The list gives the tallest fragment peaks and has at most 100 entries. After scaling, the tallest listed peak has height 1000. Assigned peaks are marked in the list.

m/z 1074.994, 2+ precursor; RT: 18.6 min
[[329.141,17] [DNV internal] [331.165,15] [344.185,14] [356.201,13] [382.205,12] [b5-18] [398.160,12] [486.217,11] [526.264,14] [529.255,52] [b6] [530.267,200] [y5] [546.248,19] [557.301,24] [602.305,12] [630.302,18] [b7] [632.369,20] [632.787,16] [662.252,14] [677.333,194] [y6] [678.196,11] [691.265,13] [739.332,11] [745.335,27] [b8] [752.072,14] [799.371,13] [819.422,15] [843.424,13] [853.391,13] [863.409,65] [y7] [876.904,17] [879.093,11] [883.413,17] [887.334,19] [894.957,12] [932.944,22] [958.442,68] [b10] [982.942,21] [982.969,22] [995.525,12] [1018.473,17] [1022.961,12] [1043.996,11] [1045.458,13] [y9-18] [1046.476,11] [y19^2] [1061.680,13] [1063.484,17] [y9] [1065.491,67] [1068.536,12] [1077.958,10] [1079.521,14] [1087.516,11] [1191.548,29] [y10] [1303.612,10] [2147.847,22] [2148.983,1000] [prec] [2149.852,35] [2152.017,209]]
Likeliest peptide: GGATLETDNVQAEWFPNGSR
P(correct): 90%
Mods: none
Calculated mass: 2147.9872 Da
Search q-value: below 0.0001
Organism: Akkermansia muciniphila
Order not fixed by the main ion series: G2-E6, N9-V10, A12-E13, P16-R20

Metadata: Sample: Akkermansia muciniphila ATCC BAA-835. Experimental condition: strain: ATCC BAA-835; treatment: monoculture; medium: BHI base medium; material: cell pellet; time: 24 h. Proteins were subjected to digestion with trypsin. Instrument for these spectra: timsTOF Pro.